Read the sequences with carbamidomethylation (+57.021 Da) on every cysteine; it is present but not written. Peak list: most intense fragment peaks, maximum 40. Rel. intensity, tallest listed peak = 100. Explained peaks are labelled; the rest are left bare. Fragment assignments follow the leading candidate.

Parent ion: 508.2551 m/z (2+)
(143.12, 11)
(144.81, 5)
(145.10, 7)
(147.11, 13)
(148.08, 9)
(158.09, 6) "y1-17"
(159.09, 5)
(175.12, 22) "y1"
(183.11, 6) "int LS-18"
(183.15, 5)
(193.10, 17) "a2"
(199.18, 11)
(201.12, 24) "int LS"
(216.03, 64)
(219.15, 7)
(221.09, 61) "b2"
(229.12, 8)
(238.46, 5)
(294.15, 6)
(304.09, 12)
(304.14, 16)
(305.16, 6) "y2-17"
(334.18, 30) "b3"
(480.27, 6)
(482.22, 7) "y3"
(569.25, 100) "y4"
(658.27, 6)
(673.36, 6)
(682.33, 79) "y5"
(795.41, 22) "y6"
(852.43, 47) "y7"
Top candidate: YGLLSCFR
Confidence: 99%
Formula: C46H70N12O12S
Theoretical neutral mass: 1014.4957 Da
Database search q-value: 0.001

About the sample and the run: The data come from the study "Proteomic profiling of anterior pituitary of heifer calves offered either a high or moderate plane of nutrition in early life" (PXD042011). Species sampled: Bos taurus. Frozen pituitary tissue was bead-homogenised and the protein extracted, then digested with the PreOmics iST kit. Label-free LC-MS/MS used an M-Class UPLC coupled to a Q Exactive HF-X in random order. Proteins were quantified with MaxQuant. Recorded for this sample: material: anterior pituitary; time: 21 weeks of age. Cleavage enzyme: trypsin. For these spectra the fragmentation method was HCD.